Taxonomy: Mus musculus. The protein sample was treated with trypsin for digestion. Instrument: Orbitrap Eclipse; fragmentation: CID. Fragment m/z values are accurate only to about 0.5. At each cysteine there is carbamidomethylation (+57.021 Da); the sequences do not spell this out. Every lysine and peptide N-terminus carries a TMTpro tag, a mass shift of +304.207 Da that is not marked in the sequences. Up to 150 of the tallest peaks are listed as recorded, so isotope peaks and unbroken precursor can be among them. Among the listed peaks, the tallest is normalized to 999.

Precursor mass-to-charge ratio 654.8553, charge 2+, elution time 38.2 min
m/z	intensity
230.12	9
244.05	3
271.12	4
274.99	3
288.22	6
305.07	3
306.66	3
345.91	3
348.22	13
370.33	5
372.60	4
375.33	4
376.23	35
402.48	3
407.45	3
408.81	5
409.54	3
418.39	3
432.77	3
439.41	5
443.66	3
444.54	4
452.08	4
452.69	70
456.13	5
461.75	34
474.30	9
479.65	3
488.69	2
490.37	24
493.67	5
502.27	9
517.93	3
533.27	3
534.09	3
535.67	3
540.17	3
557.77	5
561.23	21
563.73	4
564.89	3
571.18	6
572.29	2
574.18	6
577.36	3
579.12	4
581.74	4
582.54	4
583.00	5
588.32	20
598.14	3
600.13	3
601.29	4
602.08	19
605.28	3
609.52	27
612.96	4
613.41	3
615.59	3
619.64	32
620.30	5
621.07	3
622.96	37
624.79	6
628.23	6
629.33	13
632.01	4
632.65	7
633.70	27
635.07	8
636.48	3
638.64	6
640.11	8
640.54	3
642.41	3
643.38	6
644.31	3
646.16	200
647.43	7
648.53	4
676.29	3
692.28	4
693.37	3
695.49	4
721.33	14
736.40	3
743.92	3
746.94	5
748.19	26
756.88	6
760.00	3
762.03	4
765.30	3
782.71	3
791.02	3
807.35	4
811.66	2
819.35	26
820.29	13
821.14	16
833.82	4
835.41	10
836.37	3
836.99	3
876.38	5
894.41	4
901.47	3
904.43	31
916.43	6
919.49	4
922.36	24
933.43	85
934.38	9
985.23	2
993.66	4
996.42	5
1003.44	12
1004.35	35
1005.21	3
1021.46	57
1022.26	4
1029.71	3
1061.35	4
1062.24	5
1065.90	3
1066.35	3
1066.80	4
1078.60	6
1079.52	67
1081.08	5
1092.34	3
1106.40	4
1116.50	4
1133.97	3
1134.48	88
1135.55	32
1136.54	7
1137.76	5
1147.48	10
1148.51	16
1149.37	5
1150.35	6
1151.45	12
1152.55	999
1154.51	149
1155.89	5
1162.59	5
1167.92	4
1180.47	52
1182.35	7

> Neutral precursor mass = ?
Neutral mass = 2 × (m/z − 1.00728) = 1307.696 Da.

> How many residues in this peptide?
Number of residues: 9.

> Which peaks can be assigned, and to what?
mz,ion
588.32,y5
748.19,y6 +C
819.35,y7 +A
933.43,y8 +N
376.23,b1 +A
490.37,b2 +N
561.23,b3 +A
922.36,b6 +CNS
1021.46,b7 +V
1134.48,b8 +I
904.43,b6-18
1004.35,b7-17
820.29,y7 13C
934.38,y8 13C
1005.21,b7-17 13C
1135.55,b8 13C

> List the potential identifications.
ANACNSVIR, probability 0.99